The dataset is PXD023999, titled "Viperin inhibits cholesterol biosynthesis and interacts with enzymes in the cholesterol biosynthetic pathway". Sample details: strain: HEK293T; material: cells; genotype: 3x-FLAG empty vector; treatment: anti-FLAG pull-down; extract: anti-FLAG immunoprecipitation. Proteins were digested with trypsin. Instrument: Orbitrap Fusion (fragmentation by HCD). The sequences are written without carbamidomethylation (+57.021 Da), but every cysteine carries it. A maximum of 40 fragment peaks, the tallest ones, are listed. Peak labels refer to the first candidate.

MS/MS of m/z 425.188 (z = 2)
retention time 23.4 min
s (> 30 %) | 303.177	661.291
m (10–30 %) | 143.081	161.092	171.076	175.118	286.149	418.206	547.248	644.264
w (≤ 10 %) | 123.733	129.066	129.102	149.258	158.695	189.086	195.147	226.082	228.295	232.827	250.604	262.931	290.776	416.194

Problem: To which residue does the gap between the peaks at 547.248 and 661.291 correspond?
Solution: Here the gap is 114.043, a match for asparagine (N) with its residue mass of 114.043.

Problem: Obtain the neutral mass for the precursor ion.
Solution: M = (m/z − 1.00728) × 2 = 848.361 Da.

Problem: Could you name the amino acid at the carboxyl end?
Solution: It is arginine (R).

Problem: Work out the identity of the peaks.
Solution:
175.118 y1
303.177 y2
418.206 y3
547.248 y4
661.291 y5
189.086 b2
286.149 y2-NH3
644.264 y5-NH3
171.076 b2-H2O
161.092 a2

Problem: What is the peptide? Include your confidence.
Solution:
* STNEDQR, high

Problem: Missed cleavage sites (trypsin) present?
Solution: It has none.

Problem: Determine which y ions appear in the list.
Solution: y1, y2, y3, y4 and y5.